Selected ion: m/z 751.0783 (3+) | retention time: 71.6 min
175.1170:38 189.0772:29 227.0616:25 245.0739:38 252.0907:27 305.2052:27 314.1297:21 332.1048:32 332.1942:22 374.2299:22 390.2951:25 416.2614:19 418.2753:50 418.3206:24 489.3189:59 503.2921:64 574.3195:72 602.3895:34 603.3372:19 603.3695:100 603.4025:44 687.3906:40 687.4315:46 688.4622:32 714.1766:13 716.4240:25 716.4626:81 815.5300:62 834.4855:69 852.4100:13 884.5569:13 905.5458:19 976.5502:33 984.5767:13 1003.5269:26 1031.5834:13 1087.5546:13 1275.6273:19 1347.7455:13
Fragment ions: {"603.3695": "b3", "716.4626": "b4", "574.3195": "y5", "834.4855": "y7", "503.2921": "y4", "815.5300": "b5", "175.1170": "y1", "245.0739": "internal ED", "976.5502": "y9", "688.4622": "a4", "332.1048": "internal SED", "390.2951": "a1", "332.1942": "internal AFL", "416.2614": "y3", "884.5569": "b6-H2O", "1031.5834": "b7"}
Peptide matches:
1. (itraq8)-IANLVSEDEAAFLASLQR (confidence 99%)
PTMs: an iTRAQ 8-plex tag on the N-terminus
Mass error: -1.4 ppm
Intensity explained: 54%
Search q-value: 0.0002
Protein: Alanine--tRNA ligase, mitochondrial (Aars2, D3ZX08)
Species: Rattus norvegicus
Precursor neutral mass: 2250.213 Da

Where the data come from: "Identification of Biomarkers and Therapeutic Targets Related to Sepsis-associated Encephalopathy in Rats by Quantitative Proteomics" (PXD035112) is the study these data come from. Taxon: Rattus norvegicus. Sample conditions: strain: Sprague-Dawley; material: whole brain tissue; time: 24 h after surgery; mixed groups: cecal ligation and puncture sepsis and sham surgery. The protease used was trypsin. The peptides were measured on TripleTOF 5600.